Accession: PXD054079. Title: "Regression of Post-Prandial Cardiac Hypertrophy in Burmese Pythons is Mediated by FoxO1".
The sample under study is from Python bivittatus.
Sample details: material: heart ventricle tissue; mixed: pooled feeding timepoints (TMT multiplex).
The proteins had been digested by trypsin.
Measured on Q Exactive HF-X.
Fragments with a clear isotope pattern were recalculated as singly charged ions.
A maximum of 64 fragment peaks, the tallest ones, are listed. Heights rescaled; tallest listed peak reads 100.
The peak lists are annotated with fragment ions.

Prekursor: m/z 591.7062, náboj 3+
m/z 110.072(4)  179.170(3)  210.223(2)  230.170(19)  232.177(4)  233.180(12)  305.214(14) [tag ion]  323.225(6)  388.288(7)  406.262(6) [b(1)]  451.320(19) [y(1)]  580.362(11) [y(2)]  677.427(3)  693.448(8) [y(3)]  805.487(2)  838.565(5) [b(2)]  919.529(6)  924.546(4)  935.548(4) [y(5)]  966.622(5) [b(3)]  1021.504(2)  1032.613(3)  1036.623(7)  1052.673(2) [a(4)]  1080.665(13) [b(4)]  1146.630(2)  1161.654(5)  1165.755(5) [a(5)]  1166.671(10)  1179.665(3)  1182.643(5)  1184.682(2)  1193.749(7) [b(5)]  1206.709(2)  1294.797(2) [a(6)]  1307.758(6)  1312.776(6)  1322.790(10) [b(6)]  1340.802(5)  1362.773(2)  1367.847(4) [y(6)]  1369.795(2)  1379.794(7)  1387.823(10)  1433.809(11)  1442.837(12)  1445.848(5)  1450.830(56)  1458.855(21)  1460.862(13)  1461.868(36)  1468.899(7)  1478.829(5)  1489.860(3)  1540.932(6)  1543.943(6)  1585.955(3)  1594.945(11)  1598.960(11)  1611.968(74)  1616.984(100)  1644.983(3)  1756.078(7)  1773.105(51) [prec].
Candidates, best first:
- [TMTpro]-TK[TMTpro]QNLEK[TMTpro]	high, 90%
Elemental formula: C60[13C]21H140N14[15N]6O22
Monoisotopic mass: 1772.0978 Da
Share of listed intensity explained: 24%
Cleavages seen: 6 of 6
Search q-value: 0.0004
Neutral mass: 1772.097 Da